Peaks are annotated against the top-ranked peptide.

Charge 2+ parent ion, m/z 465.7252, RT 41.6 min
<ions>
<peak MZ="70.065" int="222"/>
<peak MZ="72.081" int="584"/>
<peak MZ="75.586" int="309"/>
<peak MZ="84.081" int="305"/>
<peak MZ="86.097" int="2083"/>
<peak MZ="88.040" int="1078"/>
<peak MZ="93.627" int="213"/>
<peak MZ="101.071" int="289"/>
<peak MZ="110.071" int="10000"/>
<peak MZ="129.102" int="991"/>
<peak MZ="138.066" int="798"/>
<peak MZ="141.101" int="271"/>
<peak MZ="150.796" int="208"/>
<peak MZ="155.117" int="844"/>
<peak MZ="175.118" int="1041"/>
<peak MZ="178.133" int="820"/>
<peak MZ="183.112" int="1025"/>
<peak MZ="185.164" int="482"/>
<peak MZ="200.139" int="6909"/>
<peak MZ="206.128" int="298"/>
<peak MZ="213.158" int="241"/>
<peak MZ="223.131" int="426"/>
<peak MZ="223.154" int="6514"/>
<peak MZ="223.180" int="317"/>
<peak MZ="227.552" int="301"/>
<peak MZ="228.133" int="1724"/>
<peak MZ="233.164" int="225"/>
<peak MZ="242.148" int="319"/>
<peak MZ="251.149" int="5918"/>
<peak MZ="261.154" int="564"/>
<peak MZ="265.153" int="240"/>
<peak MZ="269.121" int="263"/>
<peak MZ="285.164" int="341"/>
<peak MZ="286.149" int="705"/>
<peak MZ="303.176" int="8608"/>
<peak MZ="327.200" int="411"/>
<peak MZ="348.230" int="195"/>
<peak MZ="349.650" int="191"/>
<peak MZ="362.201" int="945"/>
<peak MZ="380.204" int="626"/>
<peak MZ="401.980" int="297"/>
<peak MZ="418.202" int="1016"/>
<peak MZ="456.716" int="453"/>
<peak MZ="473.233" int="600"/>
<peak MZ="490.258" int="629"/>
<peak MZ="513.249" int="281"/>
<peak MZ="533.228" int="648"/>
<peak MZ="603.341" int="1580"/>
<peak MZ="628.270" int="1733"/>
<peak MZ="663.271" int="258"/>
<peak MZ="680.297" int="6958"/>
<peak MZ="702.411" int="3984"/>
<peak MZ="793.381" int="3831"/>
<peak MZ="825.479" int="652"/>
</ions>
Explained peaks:
175.12 y1 +R
303.18 y2 +Q
418.20 y3 +D
533.23 y4 +D
680.30 y5 +F
793.38 y6 +L
251.15 b2 +HL
513.25 b4 +FD
628.27 b5 +D
285.16 y2-H2O
286.15 y2-NH3
663.27 y5-NH3
380.20 b3-H2O
223.15 a2
456.72 parent-H2O++
86.10 Imm-L/I
88.04 Imm-D
101.07 Imm-Q
110.07 Imm-H
Best match: HLFDDQR
Confidence: high, 99%
Other possibilities: none close
Modified residues: none | Share of listed intensity explained: 65% | Bond coverage: 6 of 6 | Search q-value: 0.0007 | Observed mass: 929.436 Da | Termini: one end was not made by the enzyme | Residues the ladder does not order: none

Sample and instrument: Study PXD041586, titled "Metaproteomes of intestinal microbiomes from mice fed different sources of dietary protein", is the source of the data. Experimental condition: strain: C57BL/6J; material: feces; treatment: 20% casein protein diet. The protein sample was treated with trypsin for digestion. Mass spectrometer: Q Exactive HF. Fragmentation method: HCD.